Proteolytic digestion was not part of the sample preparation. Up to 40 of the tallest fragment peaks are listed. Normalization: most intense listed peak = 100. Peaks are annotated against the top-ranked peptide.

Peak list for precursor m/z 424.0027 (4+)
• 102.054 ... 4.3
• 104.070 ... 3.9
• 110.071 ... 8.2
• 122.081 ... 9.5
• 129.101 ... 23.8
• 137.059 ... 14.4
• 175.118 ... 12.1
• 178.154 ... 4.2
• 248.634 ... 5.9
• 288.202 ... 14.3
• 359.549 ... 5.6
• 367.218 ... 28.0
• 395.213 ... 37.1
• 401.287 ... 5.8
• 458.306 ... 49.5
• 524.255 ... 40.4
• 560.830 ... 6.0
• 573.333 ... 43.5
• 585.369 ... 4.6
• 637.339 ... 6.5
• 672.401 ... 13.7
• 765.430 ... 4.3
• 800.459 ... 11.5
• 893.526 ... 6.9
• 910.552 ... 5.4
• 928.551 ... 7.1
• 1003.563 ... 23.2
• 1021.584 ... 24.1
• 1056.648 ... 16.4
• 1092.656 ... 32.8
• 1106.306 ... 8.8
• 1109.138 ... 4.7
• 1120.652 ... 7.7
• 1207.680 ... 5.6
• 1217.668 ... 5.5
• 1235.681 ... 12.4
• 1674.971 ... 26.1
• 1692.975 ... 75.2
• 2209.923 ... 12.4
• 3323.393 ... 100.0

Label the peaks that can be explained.
102.054 = imm E, 110.071 = imm H, 175.118 = y1, 288.202 = y2, 367.218 = a3, 395.213 = b3, 401.287 = y3, 458.306 = y4, 524.255 = b4, 560.830 = b9^2+, 573.333 = y5, 585.369 = y10^2+, 637.339 = b5, 672.401 = y6, 765.430 = b6, 800.459 = y7, 893.526 = b7, 928.551 = y8, 1021.584 = b8, 1056.648 = y9, 1092.656 = a9, 1120.652 = b9, 1207.680 = a10, 1217.668 = b10-H2O, 1235.681 = b10, 1692.975 = p

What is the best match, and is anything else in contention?
RTHEIKKQVDGLIR (very strong)

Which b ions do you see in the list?
b3, b4, b5, b6, b7, b8, b9 and b10.

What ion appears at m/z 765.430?
The ion at m/z 765.430 is b6, corresponding to the first 6 residues (RTHEIK), charge 1+.

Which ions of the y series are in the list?
y1, y2, y3, y4, y5, y6, y7, y8, y9 and y10.

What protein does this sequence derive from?
WASH complex subunit 2A (WASHC2A, F1MTG3), residues 57 to 70; it is shared, with other genes numbering 1.